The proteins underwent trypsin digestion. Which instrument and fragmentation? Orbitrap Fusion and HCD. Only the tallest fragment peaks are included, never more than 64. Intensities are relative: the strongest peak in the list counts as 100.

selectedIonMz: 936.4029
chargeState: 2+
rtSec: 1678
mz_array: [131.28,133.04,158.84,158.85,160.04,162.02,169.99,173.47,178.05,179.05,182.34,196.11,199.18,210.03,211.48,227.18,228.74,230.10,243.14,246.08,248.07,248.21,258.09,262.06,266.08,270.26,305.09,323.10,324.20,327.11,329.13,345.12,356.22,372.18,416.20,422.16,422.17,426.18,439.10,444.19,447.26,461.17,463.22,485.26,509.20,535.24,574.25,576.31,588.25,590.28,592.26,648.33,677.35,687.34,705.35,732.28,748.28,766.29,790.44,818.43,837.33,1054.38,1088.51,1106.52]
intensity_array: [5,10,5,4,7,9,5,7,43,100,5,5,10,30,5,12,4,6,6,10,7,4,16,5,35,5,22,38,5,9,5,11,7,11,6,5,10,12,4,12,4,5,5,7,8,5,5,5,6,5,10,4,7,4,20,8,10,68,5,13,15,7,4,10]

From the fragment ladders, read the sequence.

Precursor m/z 936.4029, charge 2+, neutral mass 1870.791 Da.

y ladder as read from the C-terminus, with water plus a proton (19.018) as the base:
y1 179.05: +160.03 = C(+57.02)
y2 266.08: +87.03 = S
y3 323.10: +57.02 = G
y4 422.17: +99.07 = V
y5 509.20: +87.03 = S
y7 766.29: +257.09 = possibly C(+57.02) + P, or E + Q
y8 837.33: +71.04 = A
y10 1054.38: +217.05 = possibly C(+57.02) + G
From the last y ion to the whole peptide (MH+): 817.42 = residues left unassigned

b series | from N-terminus | start H+ (1.007):
b2 227.18: +226.17 = possibly L/I + L/I
b3 356.22: +129.04 = E
b4 485.26: +129.04 = E
b5 648.33: +163.07 = Y
b6 705.35: +57.02 = G
b7 818.43: +113.08 = L/I
b 1106.52: +288.09 = possibly C(+57.02) + Q

So far the sequence reads (226.17 Da)EEYGL(217.05 Da)A(257.09 Da)SVGSC(cam), with masses in place of the unread parts. L stands for leucine or isoleucine, which have the same mass.

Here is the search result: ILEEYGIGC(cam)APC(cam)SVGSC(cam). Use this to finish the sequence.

- IL: calculated 226.168, observed 226.17
- GC(cam): calculated 217.052, observed 217.05
- PC(cam): calculated 257.083, observed 257.09
Calculated mass 1870.790 Da; observed 1870.791 Da.

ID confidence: 99%
Annotated peaks:
133.04 Imm-C(cam)
179.05 y1
199.18 a2
227.18 b2
230.10 int(PC(cam)-CO)
243.14 int(LE)
248.07 y2-H2O
258.09 int(PC(cam))
266.08 y2
305.09 y3-H2O
323.10 y3
327.11 int(PC(cam)S-H2O)
329.13 int(C(cam)AP)
345.12 int(PC(cam)S)
356.22 b3
372.18 int(LEE)
422.16 int(EEY)
422.17 y4
444.19 int(PC(cam)SV)
463.22 int(EYGI)
485.26 b4
509.20 y5
535.24 int(LEEY)
588.25 int(PC(cam)SVGS)
648.33 b5
677.35 a6
687.34 b6-H2O
705.35 b6
748.28 y7-H2O
766.29 y7
790.44 a7
818.43 b7
837.33 y8
1054.38 y10
1088.51 b10-H2O
1106.52 b10